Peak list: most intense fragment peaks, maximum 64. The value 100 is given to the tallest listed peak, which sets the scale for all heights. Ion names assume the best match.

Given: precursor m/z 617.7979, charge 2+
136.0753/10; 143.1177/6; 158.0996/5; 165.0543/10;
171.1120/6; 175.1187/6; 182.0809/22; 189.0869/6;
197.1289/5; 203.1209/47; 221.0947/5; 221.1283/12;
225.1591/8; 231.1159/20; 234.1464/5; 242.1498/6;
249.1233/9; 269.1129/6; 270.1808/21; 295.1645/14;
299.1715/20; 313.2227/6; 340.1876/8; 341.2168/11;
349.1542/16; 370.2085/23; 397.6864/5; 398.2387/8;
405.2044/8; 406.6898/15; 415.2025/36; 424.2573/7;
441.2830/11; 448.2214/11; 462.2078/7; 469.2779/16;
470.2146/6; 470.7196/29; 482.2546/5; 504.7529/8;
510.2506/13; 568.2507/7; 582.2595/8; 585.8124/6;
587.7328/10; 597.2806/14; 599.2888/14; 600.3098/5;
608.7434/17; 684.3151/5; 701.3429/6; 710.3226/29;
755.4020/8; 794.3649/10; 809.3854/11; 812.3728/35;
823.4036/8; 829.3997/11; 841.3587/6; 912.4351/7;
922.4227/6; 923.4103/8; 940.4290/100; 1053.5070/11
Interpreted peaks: y1 +Y (182.0809) | y2 +I (295.1645) | b2 +MV (231.1159) | b5 +AAH (510.2506) | b6 +S (597.2806) | b7 +S (684.3151) | b8 +Q (812.3728) | b8(2+) (406.6898) | b9 +Q (940.4290) | b9(2+) (470.7196) | b10 +I (1053.5070) | b8-H2O (794.3649) | b8-H2O(2+) (397.6864) | b9-H2O (922.4227) | b9-NH3 (923.4103) | b9-NH3(2+) (462.2078) | a2 (203.1209) | a5 (482.2546) | a9 (912.4351) | int(VA-CO) (143.1177) | int(VA) (171.1120) | int(QI) (242.1498) | int(QQI) (370.2085) | Y immonium (136.0753)
Hits:
#1 MVAAHSSQQIY (99%)
Mods: none
Calculated mass: 1233.5812 Da
Precursor error: +0.0 ppm
Backbone bonds with an ion: 7 of 10
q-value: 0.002
Precursor neutral mass: 1233.581 Da
Peptide ends: one end was not made by the enzyme
Order not shown by the fragments: M1-V2, A3-H5

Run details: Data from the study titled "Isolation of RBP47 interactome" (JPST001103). The sample analysed here came from Arabidopsis thaliana. The sample: material: leaf; extract: anti-GFP immunoprecipitate, on-bead tryptic digest. Digestion was done with trypsin. The instrument used was LTQ Orbitrap.